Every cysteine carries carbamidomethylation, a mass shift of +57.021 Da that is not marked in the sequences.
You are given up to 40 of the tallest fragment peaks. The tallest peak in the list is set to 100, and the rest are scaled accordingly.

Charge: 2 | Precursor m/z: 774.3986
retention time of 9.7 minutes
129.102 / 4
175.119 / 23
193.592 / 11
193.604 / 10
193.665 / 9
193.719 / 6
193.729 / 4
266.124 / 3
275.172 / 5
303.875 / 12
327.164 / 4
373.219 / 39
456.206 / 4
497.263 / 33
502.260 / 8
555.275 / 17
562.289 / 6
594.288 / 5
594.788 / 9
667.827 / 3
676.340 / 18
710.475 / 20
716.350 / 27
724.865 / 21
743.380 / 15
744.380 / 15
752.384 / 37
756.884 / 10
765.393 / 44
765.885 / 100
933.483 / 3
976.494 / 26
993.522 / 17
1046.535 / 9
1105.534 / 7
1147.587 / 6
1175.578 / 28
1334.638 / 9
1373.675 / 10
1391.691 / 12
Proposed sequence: VPTQEPTHREPTR
Confidence: secure
Theoretical neutral mass: 1546.7852 Da; Precursor mass error: -1.7 ppm; Intensity explained: 70%; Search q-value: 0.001; Protein match: KN motif and ankyrin repeat domain-containing protein 2 (KANK2, Q63ZY3)
Fragment ions:
765.885 → precursor-NH3++
765.393 → precursor-H2O++
373.219 → y3+
497.263 → y8++
1175.578 → b10+
716.350 → y12-NH3++
976.494 → y8-NH3+
175.119 → y1+
724.865 → y12++
676.340 → y11++
993.522 → y8+
555.275 → b5+
1373.675 → b12+
1046.535 → b9+
1334.638 → y11-NH3+
502.260 → y4+
1105.534 → y9-NH3+
1147.587 → a10+
327.164 → internal-PTQ
456.206 → internal-PTQE
667.827 → y11-NH3++

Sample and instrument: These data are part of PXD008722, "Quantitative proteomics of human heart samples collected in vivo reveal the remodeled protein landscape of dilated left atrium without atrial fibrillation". The biological source of the sample is Homo sapiens. The sample: material: right atrium biopsy; clinical group: mitral valve regurgitation; fraction: 11. The protease used was trypsin. Precursors were fragmented using HCD; instrument: Q Exactive.